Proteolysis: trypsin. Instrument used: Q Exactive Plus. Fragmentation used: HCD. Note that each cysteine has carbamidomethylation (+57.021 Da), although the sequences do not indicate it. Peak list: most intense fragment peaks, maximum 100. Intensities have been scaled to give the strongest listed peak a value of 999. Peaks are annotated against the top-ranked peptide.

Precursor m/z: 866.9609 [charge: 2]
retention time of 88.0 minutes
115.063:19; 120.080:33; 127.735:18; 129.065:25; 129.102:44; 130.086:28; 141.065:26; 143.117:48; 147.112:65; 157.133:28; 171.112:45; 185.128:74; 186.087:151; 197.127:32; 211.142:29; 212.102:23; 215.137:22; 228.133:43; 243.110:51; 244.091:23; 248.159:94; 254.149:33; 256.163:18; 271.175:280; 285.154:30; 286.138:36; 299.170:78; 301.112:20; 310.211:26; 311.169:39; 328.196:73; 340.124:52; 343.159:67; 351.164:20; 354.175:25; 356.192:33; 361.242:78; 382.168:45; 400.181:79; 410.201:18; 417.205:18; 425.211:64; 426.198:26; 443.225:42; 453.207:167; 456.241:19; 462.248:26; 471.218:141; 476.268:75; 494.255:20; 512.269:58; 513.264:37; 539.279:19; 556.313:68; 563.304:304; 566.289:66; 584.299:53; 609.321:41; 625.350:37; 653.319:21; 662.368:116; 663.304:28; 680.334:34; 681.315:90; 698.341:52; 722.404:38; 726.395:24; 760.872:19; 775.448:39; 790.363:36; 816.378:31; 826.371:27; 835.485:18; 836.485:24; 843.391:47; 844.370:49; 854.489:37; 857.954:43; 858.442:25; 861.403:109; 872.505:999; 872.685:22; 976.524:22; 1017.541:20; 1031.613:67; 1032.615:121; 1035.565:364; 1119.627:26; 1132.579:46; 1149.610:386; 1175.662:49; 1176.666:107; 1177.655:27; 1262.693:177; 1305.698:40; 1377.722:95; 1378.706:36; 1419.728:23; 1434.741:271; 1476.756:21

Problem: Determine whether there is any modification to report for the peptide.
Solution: Negative.

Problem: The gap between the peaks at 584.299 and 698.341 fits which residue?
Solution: The spacing of 114.042 matches asparagine (N), whose residue mass is 114.043.

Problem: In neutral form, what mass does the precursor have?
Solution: Evaluating 2 × (m/z − 1.00728) gives 1731.907 Da.

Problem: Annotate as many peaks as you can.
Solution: y1 +K at 147.112, y2 +T at 248.159, y3 +L at 361.242, y4 +D at 476.268, y5 +S at 563.304, y6 +V at 662.368, y7 +L at 775.448, y8 +P at 872.505, y9 +Y at 1035.565, y10 +N at 1149.610, y11 +L at 1262.693, y12 +D at 1377.722, y13 +G at 1434.741, b2 +AG at 129.065, b3 +G at 186.087, b4 +L at 299.170, b5 +G at 356.192, b6 +D at 471.218, b7 +L at 584.299, b8 +N at 698.341, b9 +Y at 861.403, y1-H2O at 129.102, y1-NH3 at 130.086, y8-H2O at 854.489, y10-NH3 at 1132.579, b6-H2O at 453.207, b7-H2O at 566.289, b8-H2O at 680.334, b8-NH3 at 681.315, b9-H2O at 843.391, a4 at 271.175, a5 at 328.196, a6 at 443.225, precursor-H2O^2 at 857.954, precursor-NH3^2 at 858.442, int GL-CO at 143.117, int GL at 171.112, int LT-H2O at 197.127, int PL at 211.142, int LT at 215.137, int LN at 228.133, int GGLG at 285.154, int LGD at 286.138, int PLV at 310.211, int DLN at 343.159, int GDLN at 400.181, int PLVSD at 512.269, int PLVSDL at 625.350

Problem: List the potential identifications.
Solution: AGGLGDLNYPLVSDLTK
ID confidence: 99%

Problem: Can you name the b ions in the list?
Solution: b2, b3, b4, b5, b6, b7, b8 and b9.

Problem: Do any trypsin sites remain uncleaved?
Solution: Zero.